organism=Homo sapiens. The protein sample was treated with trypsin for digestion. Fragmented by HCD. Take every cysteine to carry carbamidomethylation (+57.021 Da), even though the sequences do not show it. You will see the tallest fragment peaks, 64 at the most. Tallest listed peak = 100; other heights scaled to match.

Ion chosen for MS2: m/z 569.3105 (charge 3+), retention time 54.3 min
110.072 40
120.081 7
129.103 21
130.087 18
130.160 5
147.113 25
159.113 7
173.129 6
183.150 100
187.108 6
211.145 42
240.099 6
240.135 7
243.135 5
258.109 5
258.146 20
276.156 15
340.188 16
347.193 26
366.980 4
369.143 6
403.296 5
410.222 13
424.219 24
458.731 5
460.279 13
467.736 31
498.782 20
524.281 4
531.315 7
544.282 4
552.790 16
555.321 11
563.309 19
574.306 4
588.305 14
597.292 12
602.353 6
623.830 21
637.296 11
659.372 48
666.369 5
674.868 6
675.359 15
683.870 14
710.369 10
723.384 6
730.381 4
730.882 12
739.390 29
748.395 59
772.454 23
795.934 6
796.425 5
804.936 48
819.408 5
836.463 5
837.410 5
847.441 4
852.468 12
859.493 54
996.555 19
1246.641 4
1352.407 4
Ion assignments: y1 +K (147.113); y2 +E (276.156); y3 +A (347.193); y4 +L (460.279); y5 +A (531.315); y6 +A (602.353); y7 +G (659.372); y8 +L (772.454); y9 +S (859.493); y10 +H (996.555); y10 2+ (498.782); y11 2+ +L (555.321); y13 2+ +QE (683.870); y14 2+ +Q[Deamidated] (748.395); y15 2+ +L (804.936); b2 +PL (211.145); b3 +Q[Deamidated] (340.188); b5 +QE (597.292); b6 +L (710.369); b7 +H (847.441); b7 2+ (424.219); b8 2+ +S (467.736); b9 2+ +L (524.281); b10 2+ +G (552.790); b11 2+ +A (588.305); b12 +A (1246.641); b12 2+ (623.830); y1-H2O (129.103); y1-NH3 (130.087); y2-H2O (258.146); y13-H2O 2+ (674.868); y13-NH3 2+ (675.359); y14-H2O 2+ (739.390); y15-H2O 2+ (795.934); y15-NH3 2+ (796.425); b8-H2O 2+ (458.731); b10-NH3 2+ (544.282); a2 (183.150); prec-H2O 3+ (563.309); internal LQ[Deamidated] (243.135); internal Q[Deamidated]Q (258.109); imm(H) (110.072)
Leading candidate: PLQ[Deamidated]QELHSLGAALAEK
Match probability: 99%
Mods: deamidation on Q3
Chemical formula: C75H124N20O25
Matched intensity: 86%
Source protein: Protein KRBA1 (KRBA1, A5PL33)
Residues: 798-813
Measured neutral mass: 1704.910 Da